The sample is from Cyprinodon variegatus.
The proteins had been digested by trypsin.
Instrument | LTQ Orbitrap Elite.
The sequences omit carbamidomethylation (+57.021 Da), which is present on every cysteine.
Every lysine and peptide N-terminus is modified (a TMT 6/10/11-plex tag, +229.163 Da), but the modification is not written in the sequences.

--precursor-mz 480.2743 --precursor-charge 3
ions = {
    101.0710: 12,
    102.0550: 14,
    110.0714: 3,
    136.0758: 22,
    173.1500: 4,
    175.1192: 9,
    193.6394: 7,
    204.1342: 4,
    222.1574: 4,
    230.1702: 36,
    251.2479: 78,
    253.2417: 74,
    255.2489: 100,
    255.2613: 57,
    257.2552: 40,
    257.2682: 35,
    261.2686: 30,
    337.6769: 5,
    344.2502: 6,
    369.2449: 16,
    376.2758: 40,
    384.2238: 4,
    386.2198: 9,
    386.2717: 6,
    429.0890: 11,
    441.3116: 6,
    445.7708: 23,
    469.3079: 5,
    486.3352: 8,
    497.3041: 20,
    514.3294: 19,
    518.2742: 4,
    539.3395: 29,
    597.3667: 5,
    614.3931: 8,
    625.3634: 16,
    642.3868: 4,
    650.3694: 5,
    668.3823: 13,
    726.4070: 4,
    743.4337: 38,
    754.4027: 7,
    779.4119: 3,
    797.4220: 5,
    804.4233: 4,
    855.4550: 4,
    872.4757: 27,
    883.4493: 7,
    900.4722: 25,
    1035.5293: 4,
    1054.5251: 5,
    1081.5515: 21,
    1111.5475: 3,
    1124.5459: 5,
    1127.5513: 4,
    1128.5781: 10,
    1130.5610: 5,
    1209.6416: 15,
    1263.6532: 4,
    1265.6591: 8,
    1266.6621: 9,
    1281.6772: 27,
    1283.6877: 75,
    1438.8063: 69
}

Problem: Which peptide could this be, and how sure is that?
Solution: RQQEEYK (99%)

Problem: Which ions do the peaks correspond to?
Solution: 376.2758 -> y1; 539.3395 -> y2; 668.3823 -> y3; 797.4220 -> y4; 386.2717 -> b1; 193.6394 -> b1++; 514.3294 -> b2; 642.3868 -> b3; 386.2198 -> b4++; 900.4722 -> b5; 650.3694 -> y3-H2O; 779.4119 -> y4-H2O; 1035.5293 -> y6-H2O; 518.2742 -> y6-H2O++; 497.3041 -> b2-NH3; 625.3634 -> b3-NH3; 754.4027 -> b4-NH3; 883.4493 -> b5-NH3; 486.3352 -> a2; 614.3931 -> a3; 872.4757 -> a5; 1438.8063 -> precursor; 101.0710 -> imm. Q; 102.0550 -> imm. E; 136.0758 -> imm. Y; 230.1702 -> tag ion